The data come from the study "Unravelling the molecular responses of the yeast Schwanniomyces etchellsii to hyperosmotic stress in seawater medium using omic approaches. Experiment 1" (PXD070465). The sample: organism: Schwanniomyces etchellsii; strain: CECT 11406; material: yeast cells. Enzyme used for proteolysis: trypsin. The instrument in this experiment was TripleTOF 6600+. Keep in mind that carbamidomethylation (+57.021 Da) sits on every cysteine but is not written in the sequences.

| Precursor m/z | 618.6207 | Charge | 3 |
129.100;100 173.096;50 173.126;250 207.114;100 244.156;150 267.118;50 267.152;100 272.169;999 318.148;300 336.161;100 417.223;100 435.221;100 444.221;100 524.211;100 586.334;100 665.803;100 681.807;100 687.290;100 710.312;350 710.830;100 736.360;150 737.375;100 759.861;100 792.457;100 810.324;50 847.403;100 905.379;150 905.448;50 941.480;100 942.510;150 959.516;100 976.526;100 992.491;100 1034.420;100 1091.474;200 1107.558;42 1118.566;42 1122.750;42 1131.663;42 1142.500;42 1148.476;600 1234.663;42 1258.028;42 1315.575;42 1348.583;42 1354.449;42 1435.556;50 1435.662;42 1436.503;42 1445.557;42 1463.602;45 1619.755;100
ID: FSTVGGEMGSADTARDPR, 0.90
Monoisotopic mass: 1852.8374 Da; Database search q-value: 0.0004
Annotation: 207.114 [a2], 272.169 [y2], 318.148 [b3-H2O], 336.161 [b3], 435.221 [b4], 444.221 [int(DTAR)], 681.807 [y13^2+], 710.312 [y14^2+], 759.861 [y15^2+], 1619.755 [y16]